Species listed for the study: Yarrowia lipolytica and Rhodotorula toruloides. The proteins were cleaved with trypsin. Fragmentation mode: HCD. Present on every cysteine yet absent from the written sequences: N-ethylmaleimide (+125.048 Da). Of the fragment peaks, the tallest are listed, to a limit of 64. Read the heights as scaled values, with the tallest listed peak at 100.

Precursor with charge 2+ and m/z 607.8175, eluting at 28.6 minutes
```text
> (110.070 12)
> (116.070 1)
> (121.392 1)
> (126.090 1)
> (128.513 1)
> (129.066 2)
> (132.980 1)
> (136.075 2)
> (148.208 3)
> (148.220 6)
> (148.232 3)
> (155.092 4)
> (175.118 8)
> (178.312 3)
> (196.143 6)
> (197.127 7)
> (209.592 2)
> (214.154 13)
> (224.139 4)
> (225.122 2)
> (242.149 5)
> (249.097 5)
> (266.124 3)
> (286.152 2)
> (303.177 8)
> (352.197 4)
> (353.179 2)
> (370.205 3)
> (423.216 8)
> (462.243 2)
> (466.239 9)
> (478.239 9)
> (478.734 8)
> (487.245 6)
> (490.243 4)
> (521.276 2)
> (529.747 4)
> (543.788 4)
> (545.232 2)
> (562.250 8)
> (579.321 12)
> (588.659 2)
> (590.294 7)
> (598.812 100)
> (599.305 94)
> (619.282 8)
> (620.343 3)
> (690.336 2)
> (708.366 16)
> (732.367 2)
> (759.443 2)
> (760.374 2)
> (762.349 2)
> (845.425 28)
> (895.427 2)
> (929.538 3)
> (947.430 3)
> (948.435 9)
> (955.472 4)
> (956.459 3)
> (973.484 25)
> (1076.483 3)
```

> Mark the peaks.
y1 +R	175.118
y2 +Q	303.177
y3 +Y	466.239
y4 +I	579.321
y5 +E	708.366
y6 +H	845.425
y6++	423.216
y7 +Q	973.484
y7++	487.245
y8++ +I	543.788
b2 +QI	242.149
b3 +Q	370.205
y2-NH3	286.152
y7-H2O	955.472
y7-NH3	956.459
y7-H2O++	478.239
y7-NH3++	478.734
b2-H2O	224.139
b2-NH3	225.122
b3-H2O	352.197
b3-NH3	353.179
b4-NH3	490.243
b5-NH3	619.282
b6-NH3	732.367
b7-NH3	895.427
a2	214.154
precursor-H2O++	598.812
precursor-NH3++	599.305
internal-QH	266.124
imm. H	110.070
imm. Y	136.075

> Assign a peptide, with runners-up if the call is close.
QIQHEIYQR [near certain]

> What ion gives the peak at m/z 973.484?
m/z 973.484 is identified as y7, representing the last 7 residues (QHEIYQR), charge 1+.

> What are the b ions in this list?
b2 and b3.

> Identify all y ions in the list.
y1, y2, y3, y4, y5, y6, y7 and y8.